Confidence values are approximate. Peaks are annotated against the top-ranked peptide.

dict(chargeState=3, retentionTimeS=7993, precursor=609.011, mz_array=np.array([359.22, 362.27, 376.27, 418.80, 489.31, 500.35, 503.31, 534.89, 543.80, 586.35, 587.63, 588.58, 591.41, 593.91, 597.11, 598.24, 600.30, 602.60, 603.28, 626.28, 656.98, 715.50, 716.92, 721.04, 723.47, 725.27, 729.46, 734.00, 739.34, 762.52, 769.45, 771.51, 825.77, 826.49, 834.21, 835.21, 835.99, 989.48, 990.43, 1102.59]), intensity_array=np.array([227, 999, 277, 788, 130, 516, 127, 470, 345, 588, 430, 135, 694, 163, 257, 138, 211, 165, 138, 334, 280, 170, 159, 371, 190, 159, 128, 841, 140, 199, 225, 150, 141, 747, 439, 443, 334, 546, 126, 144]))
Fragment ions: 626.28 is y5, 739.34 is y6, 826.49 is y7, 989.48 is y8, 1102.59 is y9, 586.35 is b4, 723.47 is b5, 362.27 is b5²⁺, 418.80 is b6²⁺, 500.35 is b7²⁺, 543.80 is b8²⁺, 600.30 is b9²⁺, 656.98 is b10²⁺, 721.04 is b11²⁺, 771.51 is b12²⁺, 835.21 is b13²⁺, 534.89 is b8-H2O²⁺, 591.41 is b9-H2O²⁺, 762.52 is b12-H2O²⁺, 603.28 is p-H2O³⁺, 990.43 is y8+i
Best hit: [TMT6plex]-ALTAHLYSLLQTQH
Conf.: confident, 99%
Alternative assignments: none in contention
Modified residues: a TMT 6/10/11-plex tag on the N-terminus | Chemical formula: C80[13C]4H134N21[15N]O23 | Share of listed intensity explained: 64% | Bond coverage: 10 of 13

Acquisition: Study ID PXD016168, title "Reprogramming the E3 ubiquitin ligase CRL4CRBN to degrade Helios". Derived from Homo sapiens. The enzyme used for digestion was trypsin. Instrument: Orbitrap Fusion Lumos; fragmentation: CID. Fragment m/z values are accurate only to about 0.5.